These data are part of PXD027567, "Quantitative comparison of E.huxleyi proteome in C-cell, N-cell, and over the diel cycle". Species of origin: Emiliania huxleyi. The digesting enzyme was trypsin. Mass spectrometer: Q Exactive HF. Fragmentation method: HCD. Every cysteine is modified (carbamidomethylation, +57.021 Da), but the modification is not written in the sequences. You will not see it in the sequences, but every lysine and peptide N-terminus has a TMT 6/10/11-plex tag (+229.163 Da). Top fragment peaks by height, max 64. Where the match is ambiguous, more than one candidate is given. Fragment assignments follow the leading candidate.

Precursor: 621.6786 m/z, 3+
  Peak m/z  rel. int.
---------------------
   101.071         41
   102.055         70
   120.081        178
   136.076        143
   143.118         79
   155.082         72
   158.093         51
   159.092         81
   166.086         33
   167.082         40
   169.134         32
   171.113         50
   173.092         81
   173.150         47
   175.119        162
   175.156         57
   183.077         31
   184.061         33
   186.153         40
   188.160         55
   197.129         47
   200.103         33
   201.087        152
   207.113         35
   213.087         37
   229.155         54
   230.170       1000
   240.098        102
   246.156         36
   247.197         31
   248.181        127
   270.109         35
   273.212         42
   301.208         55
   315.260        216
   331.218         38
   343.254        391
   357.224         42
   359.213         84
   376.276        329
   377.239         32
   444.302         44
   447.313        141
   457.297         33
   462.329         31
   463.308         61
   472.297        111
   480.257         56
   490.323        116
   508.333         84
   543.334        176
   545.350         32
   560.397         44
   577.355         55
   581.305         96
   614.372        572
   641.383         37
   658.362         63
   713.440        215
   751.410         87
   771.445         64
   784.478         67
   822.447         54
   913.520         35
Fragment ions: y1 at 175.119; y2 at 246.156; y4 at 480.257; y5 at 581.305; y7 at 751.410; y8 at 822.447; b1 at 359.213; b2 at 472.297; b3 at 543.334; b4 at 614.372; b5 at 713.440; b6 at 784.478; b7 at 913.520; y1-NH3 at 158.093; a1 at 331.218; a2 at 444.302; imm(Q) at 101.071; imm(E) at 102.055; imm(F) at 120.081; intact tag at 230.170
Proposed peptide: ELAAVAEQAGITSFAR (0.99)
Modifications: only the fixed ones; Chemical formula: C79[13C]4H136N21[15N]O26; Theoretical neutral mass: 1862.0101 Da; Error: +2.1 ppm; Bond coverage: 13 of 15; Neutral mass: 1862.014 Da; Order taken from the database: G10-I11, S13-F14